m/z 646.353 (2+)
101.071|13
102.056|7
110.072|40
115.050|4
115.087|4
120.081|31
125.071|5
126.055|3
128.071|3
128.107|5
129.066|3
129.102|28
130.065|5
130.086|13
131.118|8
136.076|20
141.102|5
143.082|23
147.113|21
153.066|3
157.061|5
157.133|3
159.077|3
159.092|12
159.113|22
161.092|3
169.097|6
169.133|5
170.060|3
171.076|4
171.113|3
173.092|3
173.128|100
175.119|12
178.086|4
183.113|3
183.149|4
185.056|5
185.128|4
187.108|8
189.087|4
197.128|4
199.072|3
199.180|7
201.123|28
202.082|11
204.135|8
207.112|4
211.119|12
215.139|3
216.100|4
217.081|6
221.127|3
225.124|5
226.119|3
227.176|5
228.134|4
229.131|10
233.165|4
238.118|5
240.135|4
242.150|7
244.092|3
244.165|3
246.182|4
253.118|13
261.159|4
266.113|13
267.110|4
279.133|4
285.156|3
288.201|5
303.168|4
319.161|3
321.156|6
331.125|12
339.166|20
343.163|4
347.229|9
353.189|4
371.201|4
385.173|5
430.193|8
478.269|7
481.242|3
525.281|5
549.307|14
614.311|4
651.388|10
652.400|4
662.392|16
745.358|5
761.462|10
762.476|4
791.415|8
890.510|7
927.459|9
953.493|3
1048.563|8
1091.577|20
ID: TVSNEVIAMTVK (99%)
Mods: none
Monoisotopic mass: 1290.6853 Da
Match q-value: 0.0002
Observed mass: 1290.691 Da
Peaks accounted for: 147.11 -> y1 | 246.18 -> y2 | 347.23 -> y3 | 478.27 -> y4 | 549.31 -> y5 | 662.39 -> y6 | 761.46 -> y7 | 890.51 -> y8 | 1091.58 -> y10 | 201.12 -> b2 | 129.10 -> y1-H2O | 130.09 -> y1-NH3 | 183.11 -> b2-H2O | 385.17 -> b4-NH3 | 927.46 -> b9-H2O | 173.13 -> a2 | 331.13 -> int. SNE | 343.16 -> int. NEV | 430.19 -> int. VSNE | 102.06 -> immonium E

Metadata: Sample from Drosophila melanogaster. Proteins were proteolysed with trypsin. Acquisition details: instrument Q Exactive, fragmentation HCD.